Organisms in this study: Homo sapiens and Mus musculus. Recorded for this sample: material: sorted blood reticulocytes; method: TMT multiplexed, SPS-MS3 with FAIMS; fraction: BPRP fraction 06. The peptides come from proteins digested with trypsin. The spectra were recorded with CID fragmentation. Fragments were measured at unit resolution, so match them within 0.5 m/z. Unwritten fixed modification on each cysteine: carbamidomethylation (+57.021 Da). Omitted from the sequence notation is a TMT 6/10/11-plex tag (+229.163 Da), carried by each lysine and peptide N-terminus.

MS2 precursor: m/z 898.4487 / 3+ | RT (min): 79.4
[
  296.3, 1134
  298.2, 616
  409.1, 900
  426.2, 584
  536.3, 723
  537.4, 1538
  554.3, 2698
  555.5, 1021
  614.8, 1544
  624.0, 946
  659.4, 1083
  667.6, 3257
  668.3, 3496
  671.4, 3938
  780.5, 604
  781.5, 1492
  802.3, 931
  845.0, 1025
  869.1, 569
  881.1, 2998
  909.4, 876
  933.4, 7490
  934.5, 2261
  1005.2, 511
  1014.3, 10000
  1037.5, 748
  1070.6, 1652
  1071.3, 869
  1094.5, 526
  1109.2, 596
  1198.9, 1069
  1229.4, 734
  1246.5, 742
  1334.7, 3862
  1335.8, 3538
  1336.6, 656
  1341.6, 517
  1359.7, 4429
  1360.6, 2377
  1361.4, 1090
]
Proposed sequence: AVASEDMPESLPEAEQLLQQHAA, 0.90
Mods: only the fixed ones; Chemical formula: C112[13C]4H186N29[15N]O41S; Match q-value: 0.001; Protein's organism: Mus musculus
Peak labels:
m/z 1014.3: b(17)^2
m/z 933.4: b(7)
m/z 1359.7: b(11)
m/z 671.4: b(11)-H2O^2
m/z 1334.7: y(12)
m/z 1335.8: y(12) M+1
m/z 668.3: y(12)^2
m/z 881.1: y(16)^2
m/z 554.3: y(5)
m/z 1360.6: b(11) M+1
m/z 934.5: b(7) M+1
m/z 1070.6: b(18)^2
m/z 1198.9: b(20)^2
m/z 555.5: y(5) M+1
m/z 624.0: b(10)^2
m/z 802.3: b(6)
m/z 409.1: y(4)-NH3
m/z 1037.5: y(9)
m/z 1246.5: b(10)
m/z 536.3: y(5)-H2O
m/z 298.2: y(3)
m/z 780.5: y(7)
m/z 426.2: y(4)
m/z 1341.6: b(11)-H2O
m/z 1005.2: b(17)-H2O^2